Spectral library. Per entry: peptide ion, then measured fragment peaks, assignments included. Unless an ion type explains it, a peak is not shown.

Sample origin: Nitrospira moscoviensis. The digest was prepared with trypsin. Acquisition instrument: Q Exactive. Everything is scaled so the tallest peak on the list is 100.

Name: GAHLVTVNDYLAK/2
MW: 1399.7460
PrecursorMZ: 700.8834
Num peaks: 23
101.0717 12 a2
110.0718 87 imm H
129.1027 58 y1-H2O
130.0867 26 y1-NH3
136.0760 55 imm Y
147.1130 40 y1
186.1235 14 int VN-CO
201.1242 7 y2-NH3
214.1189 9 int VN
218.1502 21 y2
223.1559 11 int HL-CO
248.1146 41 b3-H2O
251.1518 14 int HL
266.1252 100 b3
331.2338 14 y3
351.2165 16 a4
379.2085 30 b4
393.1400 9 int NDY
478.2764 13 b5
494.2985 12 y4
723.3648 8 y6
907.4549 9 b9
923.4734 10 y8
Confidence in the match: 0.99